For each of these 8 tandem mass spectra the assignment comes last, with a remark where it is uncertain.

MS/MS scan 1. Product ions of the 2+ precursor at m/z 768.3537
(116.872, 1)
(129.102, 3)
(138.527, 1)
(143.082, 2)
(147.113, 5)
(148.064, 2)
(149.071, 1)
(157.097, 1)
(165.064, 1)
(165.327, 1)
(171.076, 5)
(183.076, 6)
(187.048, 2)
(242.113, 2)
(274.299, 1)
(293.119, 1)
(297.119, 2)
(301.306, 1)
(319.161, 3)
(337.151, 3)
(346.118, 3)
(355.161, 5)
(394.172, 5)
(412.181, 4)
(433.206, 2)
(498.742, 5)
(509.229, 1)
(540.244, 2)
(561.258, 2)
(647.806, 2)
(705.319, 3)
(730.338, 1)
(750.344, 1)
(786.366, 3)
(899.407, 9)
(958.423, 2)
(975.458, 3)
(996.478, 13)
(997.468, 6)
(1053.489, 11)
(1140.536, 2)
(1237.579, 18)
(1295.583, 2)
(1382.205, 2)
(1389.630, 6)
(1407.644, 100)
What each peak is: 147.113 (y1 +K), 319.161 (y3 +GD), 433.206 (y4 +N), 561.258 (y6 +GA), 786.366 (y9 +GPA), 899.407 (y10 +P(ox)), 996.478 (y11 +P), 498.742 (y11++), 1053.489 (y12 +G), 1140.536 (y13 +S), 1237.579 (y14 +P), 647.806 (y15++ +G), 1407.644 (y16 +P(ox)), 242.113 (b3 +GAP(ox)), 540.244 (b7), 750.344 (b9 +PP(ox)), 975.458 (b12 +GPA), 1389.630 (b17), 129.102 (y1-H2O), 143.082 (internal P(ox)G-CO), 171.076 (internal P(ox)G), 355.161 (internal P(ox)GPS), 412.181 (internal P(ox)GPSG)
Candidate sequences:
- GAP(ox)GPSGPP(ox)GPAGANGDK (0.35)
- something unlisted (0.65)

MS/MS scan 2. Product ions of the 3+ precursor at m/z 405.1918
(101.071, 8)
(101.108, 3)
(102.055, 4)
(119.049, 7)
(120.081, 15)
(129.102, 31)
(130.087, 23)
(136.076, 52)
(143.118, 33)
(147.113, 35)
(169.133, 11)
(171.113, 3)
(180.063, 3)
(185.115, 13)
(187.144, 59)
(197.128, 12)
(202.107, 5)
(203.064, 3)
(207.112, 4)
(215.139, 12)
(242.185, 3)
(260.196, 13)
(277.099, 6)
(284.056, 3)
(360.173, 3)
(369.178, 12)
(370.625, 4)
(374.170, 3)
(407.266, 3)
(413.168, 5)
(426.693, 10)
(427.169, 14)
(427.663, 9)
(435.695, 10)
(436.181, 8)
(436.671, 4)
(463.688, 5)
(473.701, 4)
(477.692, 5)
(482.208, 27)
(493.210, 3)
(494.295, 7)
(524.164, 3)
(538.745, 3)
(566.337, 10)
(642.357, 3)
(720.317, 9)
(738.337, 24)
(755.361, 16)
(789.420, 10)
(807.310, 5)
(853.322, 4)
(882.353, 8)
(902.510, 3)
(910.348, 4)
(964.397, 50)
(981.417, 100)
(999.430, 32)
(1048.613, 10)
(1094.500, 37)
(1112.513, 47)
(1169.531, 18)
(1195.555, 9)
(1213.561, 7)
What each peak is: 147.113 (y1 +K), 260.196 (y2 +I), 435.695 (y7++), 999.430 (y8 +E), 1112.513 (y9 +L), 215.139 (b2 +TL), 129.102 (y1-H2O), 130.087 (y1-NH3), 242.185 (y2-H2O), 426.693 (y7-H2O++), 981.417 (y8-H2O), 1094.500 (y9-H2O), 197.128 (b2-H2O), 187.144 (a2), 1213.561 (precursor), 524.164 (internal LED(ca)Q), 101.071 (imm(Q)), 101.108 (imm(K)), 102.055 (imm(E))
Candidate sequences:
- TLEDQLSEIK with a calcium ion in place of two protons (+37.947 Da); the site is not settled (0.90)

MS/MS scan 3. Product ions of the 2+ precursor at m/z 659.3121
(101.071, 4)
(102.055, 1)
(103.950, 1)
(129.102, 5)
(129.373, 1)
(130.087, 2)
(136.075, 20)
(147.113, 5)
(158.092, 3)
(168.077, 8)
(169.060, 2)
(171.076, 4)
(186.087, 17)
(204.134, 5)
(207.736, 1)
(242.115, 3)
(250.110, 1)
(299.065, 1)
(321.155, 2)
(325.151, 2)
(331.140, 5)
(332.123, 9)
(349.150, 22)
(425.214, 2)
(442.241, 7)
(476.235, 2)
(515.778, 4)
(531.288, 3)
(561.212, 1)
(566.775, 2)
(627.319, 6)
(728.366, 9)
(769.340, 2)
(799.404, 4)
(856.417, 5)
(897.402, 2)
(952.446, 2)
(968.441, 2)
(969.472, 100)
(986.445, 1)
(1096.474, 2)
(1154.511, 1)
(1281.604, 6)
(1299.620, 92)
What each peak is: 442.241 (y4), 627.319 (y6 +GQ), 728.366 (y7 +T), 799.404 (y8 +A), 856.417 (y9 +G), 969.472 (y10 +P(ox)), 566.775 (y11++ +Y), 186.087 (b2 +QG), 349.150 (b3 +Y), 425.214 (y4-NH3), 952.446 (y10-NH3), 476.235 (y10-H2O++), 168.077 (b2-H2O), 169.060 (b2-NH3), 331.140 (b3-H2O), 332.123 (b3-NH3), 101.071 (a1), 158.092 (a2), 321.155 (a3), 171.076 (internal P(ox)G), 242.115 (internal QP(ox)), 136.075 (imm(Y))
Candidate sequences:
- QGYP(ox)GATGQP(ox)GPR (0.70)
- something unlisted (0.30)

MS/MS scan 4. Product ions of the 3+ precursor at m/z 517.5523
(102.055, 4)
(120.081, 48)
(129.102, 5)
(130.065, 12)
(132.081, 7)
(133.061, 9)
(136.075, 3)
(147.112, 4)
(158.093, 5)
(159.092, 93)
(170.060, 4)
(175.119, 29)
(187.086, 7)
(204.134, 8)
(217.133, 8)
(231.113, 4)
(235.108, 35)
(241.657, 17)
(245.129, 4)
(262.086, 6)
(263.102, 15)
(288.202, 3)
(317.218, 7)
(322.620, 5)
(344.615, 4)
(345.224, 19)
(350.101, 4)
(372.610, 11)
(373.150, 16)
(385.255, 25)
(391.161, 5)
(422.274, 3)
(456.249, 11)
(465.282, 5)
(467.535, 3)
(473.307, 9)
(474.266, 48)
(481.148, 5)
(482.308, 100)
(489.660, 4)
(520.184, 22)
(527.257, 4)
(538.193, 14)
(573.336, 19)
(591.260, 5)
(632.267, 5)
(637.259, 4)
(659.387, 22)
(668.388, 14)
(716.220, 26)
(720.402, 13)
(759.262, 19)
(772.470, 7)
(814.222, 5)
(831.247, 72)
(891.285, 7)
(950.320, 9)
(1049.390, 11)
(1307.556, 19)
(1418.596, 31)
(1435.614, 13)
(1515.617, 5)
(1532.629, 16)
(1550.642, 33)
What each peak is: 175.119 (y1 +R), 288.202 (y2 +L), 345.224 (y3 +G), 474.266 (y4 +E), 573.336 (y5 +V), 720.402 (y6 +F), 1307.556 (y11), 1435.614 (y12 +Q), 716.220 (b6), 831.247 (b7 +D), 158.093 (y1-NH3), 1418.596 (y12-NH3), 814.222 (b7-NH3), 1550.642 (precursor), 102.055 (imm(E)), 120.081 (imm(F))
Candidate sequences:
- DQGTFEDFVEGLR with a calcium ion in place of two protons (+37.947 Da) (unlocalised) (0.90)

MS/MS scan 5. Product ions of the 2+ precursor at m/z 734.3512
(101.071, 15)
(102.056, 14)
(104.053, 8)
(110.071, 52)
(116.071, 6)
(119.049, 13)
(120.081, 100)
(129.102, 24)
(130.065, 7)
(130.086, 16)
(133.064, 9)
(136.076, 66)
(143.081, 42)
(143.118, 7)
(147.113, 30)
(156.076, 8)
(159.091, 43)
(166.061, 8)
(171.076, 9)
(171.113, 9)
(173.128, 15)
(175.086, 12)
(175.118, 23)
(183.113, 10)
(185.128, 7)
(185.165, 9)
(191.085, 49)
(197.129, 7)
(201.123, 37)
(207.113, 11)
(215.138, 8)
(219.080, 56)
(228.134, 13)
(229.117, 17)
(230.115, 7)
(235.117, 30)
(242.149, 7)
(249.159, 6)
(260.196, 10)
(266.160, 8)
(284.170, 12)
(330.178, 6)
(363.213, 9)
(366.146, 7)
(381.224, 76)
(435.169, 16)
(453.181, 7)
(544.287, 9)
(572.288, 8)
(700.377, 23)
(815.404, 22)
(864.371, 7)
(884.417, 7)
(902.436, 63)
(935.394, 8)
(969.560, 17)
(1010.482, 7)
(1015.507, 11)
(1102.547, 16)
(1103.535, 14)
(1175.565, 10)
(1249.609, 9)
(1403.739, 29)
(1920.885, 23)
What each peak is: 147.113 (y1 +K), 284.170 (y2 +H), 381.224 (y3 +P), 544.287 (y4 +Y), 700.377 (y6 +GV), 815.404 (y7 +N(deam)), 902.436 (y8 +S), 1102.547 (y10 +SL), 1249.609 (y11 +F), 219.080 (b2 +SM), 366.146 (b3 +F), 453.181 (b4 +S), 129.102 (y1-H2O), 130.086 (y1-NH3), 266.160 (y2-H2O), 363.213 (y3-H2O), 884.417 (y8-H2O), 435.169 (b4-H2O), 191.085 (a2), 173.128 (internal SL-CO), 183.113 (internal SL-H2O), 201.123 (internal SL), 235.117 (internal PH), 104.053 (imm(M)), 110.071 (imm(H)), 120.081 (imm(F)), 136.076 (imm(Y))
Candidate sequences:
- SMFSLSN(deam)GVYPHK (0.99)
Mods: deamidation on N7 | Formula: C66H98N16O20S | Matched intensity: 62%

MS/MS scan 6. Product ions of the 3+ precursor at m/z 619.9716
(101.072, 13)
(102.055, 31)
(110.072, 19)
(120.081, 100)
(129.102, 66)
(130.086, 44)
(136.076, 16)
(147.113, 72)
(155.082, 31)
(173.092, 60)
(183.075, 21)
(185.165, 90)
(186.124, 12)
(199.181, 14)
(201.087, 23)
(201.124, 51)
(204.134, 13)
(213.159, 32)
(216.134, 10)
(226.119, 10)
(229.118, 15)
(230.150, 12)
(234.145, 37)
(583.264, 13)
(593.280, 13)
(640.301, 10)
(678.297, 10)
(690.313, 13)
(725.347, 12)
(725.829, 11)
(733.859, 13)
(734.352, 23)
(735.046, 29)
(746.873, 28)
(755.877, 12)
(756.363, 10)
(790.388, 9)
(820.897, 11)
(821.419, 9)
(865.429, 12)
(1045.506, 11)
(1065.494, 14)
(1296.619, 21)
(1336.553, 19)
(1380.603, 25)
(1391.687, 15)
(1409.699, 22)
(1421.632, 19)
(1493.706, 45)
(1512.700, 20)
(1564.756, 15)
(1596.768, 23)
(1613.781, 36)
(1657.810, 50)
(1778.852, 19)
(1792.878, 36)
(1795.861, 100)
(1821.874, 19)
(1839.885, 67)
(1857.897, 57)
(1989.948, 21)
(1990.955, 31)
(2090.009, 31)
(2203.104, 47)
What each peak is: 147.113 (y1 +K), 234.145 (y2 +S), 1296.619 (y11), 1409.699 (y12 +I), 755.877 (y13++ +T), 1657.810 (y14 +F), 201.087 (b2 +EA), 790.388 (b7), 129.102 (y1-H2O), 130.086 (y1-NH3), 216.134 (y2-H2O), 583.264 (y10-H2O++), 640.301 (y11-NH3++), 1391.687 (y12-H2O), 1493.706 (y13-NH3), 746.873 (y13-H2O++), 820.897 (y14-NH3++), 183.075 (b2-H2O), 1380.603 (b12-H2O), 102.055 (a1), 173.092 (a2), 1857.897 (precursor), 101.072 (imm(Q)), 120.081 (imm(F))
Candidate sequences:
- EAFTIIDQNRDGIISK and a calcium ion in place of two protons (+37.947 Da), position not fixed by the fragments (0.40)
- something unlisted (0.60)

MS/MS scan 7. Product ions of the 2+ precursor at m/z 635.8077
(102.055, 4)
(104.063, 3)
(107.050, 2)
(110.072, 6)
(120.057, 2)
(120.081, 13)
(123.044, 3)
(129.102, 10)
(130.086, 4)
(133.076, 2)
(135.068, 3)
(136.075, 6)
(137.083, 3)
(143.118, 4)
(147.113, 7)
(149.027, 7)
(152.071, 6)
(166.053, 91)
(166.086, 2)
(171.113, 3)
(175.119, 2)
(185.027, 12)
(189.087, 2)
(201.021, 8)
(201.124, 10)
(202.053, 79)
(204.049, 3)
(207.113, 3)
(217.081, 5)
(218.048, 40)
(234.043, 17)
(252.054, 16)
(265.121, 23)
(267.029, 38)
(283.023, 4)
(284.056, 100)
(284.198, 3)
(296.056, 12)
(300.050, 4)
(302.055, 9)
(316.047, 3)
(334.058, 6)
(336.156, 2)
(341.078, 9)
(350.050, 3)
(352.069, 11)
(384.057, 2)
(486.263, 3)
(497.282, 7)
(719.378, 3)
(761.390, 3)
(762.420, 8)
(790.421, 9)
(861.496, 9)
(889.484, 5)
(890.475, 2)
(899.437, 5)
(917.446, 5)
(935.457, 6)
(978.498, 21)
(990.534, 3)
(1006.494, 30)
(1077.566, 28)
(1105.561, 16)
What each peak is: 166.053 (y1 +M(ox)), 265.121 (y2 +V), 336.156 (y3 +A), 217.081 (b2 +TD), 486.263 (b4 +LR), 761.390 (b6 +FQ), 935.457 (b8 +SS), 1006.494 (b9 +A), 1105.561 (b10 +V), 102.055 (y1-CH4SO), 201.124 (y2-CH4SO), 990.534 (y9-CH4SO), 917.446 (b8-H2O), 189.087 (a2), 978.498 (a9), 1077.566 (a10), 120.081 (imm(F))
Candidate sequences:
- TDLRFQSSAVM(ox) (0.99)
Mods: oxidation on M11 | Formula: C53H87N15O19S | Matched intensity: 34% | Specificity: one end was not made by the enzyme

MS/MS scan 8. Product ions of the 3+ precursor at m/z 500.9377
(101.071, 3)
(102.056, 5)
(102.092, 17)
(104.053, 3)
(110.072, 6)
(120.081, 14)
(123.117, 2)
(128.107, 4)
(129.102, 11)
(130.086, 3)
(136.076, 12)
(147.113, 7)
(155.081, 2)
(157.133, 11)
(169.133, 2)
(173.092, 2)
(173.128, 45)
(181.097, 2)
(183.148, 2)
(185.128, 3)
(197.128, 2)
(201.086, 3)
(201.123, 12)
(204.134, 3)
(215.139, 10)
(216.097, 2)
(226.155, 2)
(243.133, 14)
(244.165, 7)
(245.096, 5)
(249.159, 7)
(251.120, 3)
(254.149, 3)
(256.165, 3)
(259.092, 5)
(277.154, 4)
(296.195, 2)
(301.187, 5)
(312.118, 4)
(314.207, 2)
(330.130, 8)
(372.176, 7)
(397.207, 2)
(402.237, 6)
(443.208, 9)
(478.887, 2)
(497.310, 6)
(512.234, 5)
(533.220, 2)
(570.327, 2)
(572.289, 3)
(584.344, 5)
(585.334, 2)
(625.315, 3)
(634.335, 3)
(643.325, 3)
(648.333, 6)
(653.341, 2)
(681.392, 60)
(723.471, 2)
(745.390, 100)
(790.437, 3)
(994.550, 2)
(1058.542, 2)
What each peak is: 147.113 (y1 +K), 244.165 (y2 +P), 301.187 (y3 +G), 402.237 (y4 +T), 648.333 (y6 +M(ox)V), 745.390 (y7 +P), 1058.542 (y10 +EAI), 201.123 (b2 +SI), 314.207 (b3 +I), 572.289 (b5 +EE), 643.325 (b6 +A), 129.102 (y1-H2O), 130.086 (y1-NH3), 226.155 (y2-H2O), 681.392 (y7-CH4SO), 994.550 (y10-CH4SO), 296.195 (b3-H2O), 625.315 (b6-H2O), 173.128 (a2), 155.081 (internal GP), 157.133 (internal AI-CO), 173.092 (internal EA-CO), 185.128 (internal AI), 201.086 (internal EA), 215.139 (internal IE-CO), 243.133 (internal IE), 245.096 (internal PM(ox)), 259.092 (internal EE), 312.118 (internal EEA-H2O), 330.130 (internal EEA), 372.176 (internal IEE), 102.056 (imm(E)), 104.053 (imm(M))
Candidate sequences:
- SIIEEAIPM(ox)VTGPK (0.98)
Mods: oxidation on M9 | Formula: C66H113N15O22S | Matched intensity: 73%

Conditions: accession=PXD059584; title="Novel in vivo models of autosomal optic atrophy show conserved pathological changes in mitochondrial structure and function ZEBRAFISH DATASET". The biological material was derived from Danio rerio. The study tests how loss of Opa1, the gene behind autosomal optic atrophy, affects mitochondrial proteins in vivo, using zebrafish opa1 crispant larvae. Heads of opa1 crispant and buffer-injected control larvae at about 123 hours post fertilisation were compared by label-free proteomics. 25 larval heads lysed in LYSE buffer with beads and sonication; iST kit (PreOmics) digestion; C18 nano-LC (Ultimate 3000 RSLCnano) on Q Exactive, HCD; MaxQuant label-free quantification. Proteolytic enzyme: trypsin. Spectra were acquired on Q Exactive. These are deconvoluted peaks, so an ion of higher charge, the precursor included, can appear at its 1+ m/z.